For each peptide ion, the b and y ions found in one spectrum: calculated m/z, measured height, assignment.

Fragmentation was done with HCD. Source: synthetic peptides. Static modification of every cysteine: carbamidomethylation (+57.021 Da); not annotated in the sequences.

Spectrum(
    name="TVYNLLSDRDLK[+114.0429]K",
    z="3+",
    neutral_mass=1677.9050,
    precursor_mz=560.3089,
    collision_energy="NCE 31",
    mzs=np.array([147.113, 201.123, 389.251, 488.265, 502.335, 544.807, 591.314, 601.349, 658.370, 739.902, 773.463, 789.436, 975.522, 1088.606, 1201.690]),
    intensities=np.array([3, 13, 2, 4, 2, 8, 1, 9, 18, 100, 2, 4, 5, 3, 1]),
    ion=["y1+", "b2+", "y2+", "y7++", "y3+", "y8++", "b5+", "y9++", "y10++", "y11++", "y5+", "y12++", "y7+", "y8+", "y9+"]
)

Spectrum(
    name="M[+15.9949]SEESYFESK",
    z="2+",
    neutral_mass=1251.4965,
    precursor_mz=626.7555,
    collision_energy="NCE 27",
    mzs=np.array([147.113, 234.145, 235.075, 363.187, 364.117, 445.201, 493.160, 509.722, 510.256, 553.238, 580.192, 673.319, 743.255, 760.351, 889.394, 1018.436, 1105.468]),
    intensities=np.array([13, 78, 85, 36, 48, 1, 19, 2, 55, 1, 7, 42, 5, 100, 96, 73, 45]),
    ion=["y1+", "y2+", "b2+", "y3+", "b3+", "y7++", "b4+", "y8++", "y4+", "y9++", "b5+", "y5+", "b6+", "y6+", "y7+", "y8+", "y9+"]
)

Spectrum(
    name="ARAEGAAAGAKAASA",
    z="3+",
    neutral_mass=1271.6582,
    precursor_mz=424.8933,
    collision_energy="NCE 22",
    mzs=np.array([177.087, 278.646, 288.161, 314.164, 323.680, 349.683, 359.198, 378.193, 428.225, 447.256, 485.247, 513.278, 518.293, 548.797, 556.284, 575.315, 592.313, 627.321, 646.352, 698.358, 717.389, 755.379, 826.417]),
    intensities=np.array([13, 8, 6, 24, 23, 18, 5, 4, 3, 11, 6, 6, 17, 23, 55, 99, 15, 100, 29, 11, 4, 4, 4]),
    ion=["y2+", "b6++", "y7++", "b7++", "y8++", "b8++", "y9++", "b9++", "b4+", "y5+", "b5+", "b12++", "y6+", "b13++", "b6+", "y7+", "b14++", "b7+", "y8+", "b8+", "y9+", "b9+", "b10+"]
)

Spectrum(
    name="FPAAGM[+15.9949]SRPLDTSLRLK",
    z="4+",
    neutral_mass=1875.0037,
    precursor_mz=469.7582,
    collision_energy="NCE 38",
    mzs=np.array([147.113, 245.128, 260.197, 265.195, 308.711, 316.166, 359.235, 387.203, 416.298, 416.748, 429.258, 478.270, 497.277, 520.956, 521.816, 529.382, 576.986, 599.867, 616.414, 643.383, 716.901, 717.462, 745.411, 780.930, 816.448, 832.489, 945.573, 1042.625]),
    intensities=np.array([30, 28, 12, 8, 16, 6, 40, 4, 30, 4, 4, 4, 6, 8, 8, 74, 4, 18, 96, 82, 34, 96, 100, 40, 24, 30, 6, 38]),
    ion=["y1+", "b2+", "y2+", "y4++", "y5++", "b3+", "y6++", "b4+", "y3+", "y7++", "y11+++", "y12+++", "y13+++", "y14+++", "y9++", "y4+", "y16+++", "y10++", "y5+", "y11++", "y12++", "y6+", "y13++", "y14++", "y15++", "y7+", "y8+", "y9+"]
)

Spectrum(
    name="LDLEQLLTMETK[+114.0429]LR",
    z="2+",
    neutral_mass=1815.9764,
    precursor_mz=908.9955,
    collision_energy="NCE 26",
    mzs=np.array([175.119, 229.118, 288.203, 342.202, 471.245, 530.341, 599.304, 631.389, 673.877, 712.388, 738.398, 760.431, 794.940, 825.472, 852.453, 891.472, 926.519, 992.519, 1057.560, 1105.603, 1186.602, 1218.688, 1346.746, 1475.789]),
    intensities=np.array([9, 6, 12, 7, 15, 7, 27, 17, 7, 45, 9, 30, 16, 21, 7, 50, 12, 100, 4, 78, 5, 30, 18, 4]),
    ion=["y1+", "b2+", "y2+", "b3+", "b4+", "y3+", "b5+", "y4+", "y10++", "b6+", "y11++", "y5+", "y12++", "b7+", "y13++", "y6+", "b8+", "y7+", "b9+", "y8+", "b10+", "y9+", "y10+", "y11+"]
)

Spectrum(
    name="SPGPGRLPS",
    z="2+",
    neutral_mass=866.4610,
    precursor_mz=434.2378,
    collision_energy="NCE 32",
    mzs=np.array([185.092, 203.103, 242.114, 313.685, 316.187, 333.190, 342.195, 381.716, 390.722, 472.288, 529.309, 552.289, 626.362, 665.373, 683.383, 780.436]),
    intensities=np.array([18, 11, 8, 31, 1, 2, 8, 2, 40, 1, 16, 3, 47, 5, 100, 4]),
    ion=["b2+", "y2+", "b3+", "y6++", "y3+", "b7++", "y7++", "b8++", "y8++", "y4+", "y5+", "b6+", "y6+", "b7+", "y7+", "y8+"]
)

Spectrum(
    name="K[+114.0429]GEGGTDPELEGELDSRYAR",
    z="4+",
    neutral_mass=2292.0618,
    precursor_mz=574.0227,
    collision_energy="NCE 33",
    mzs=np.array([175.119, 246.156, 300.167, 326.680, 380.167, 384.193, 409.219, 428.693, 429.209, 440.735, 486.231, 493.215, 505.257, 512.255, 533.767, 543.252, 598.289, 644.300, 652.353, 654.831, 719.352, 759.327, 767.878, 825.392, 856.380, 985.422, 1098.506]),
    intensities=np.array([6, 1, 4, 40, 3, 4, 3, 2, 11, 8, 4, 2, 4, 27, 63, 9, 76, 9, 7, 100, 40, 44, 47, 2, 1, 16, 1]),
    ion=["y1+", "y2+", "b2+", "y5++", "b7++", "y6++", "y3+", "b8++", "b3+", "y7++", "b4+", "b9++", "y8++", "y13+++", "y9++", "b5+", "y10++", "b6+", "y5+", "y11++", "y12++", "b7+", "y13++", "y14++", "b8+", "b9+", "b10+"]
)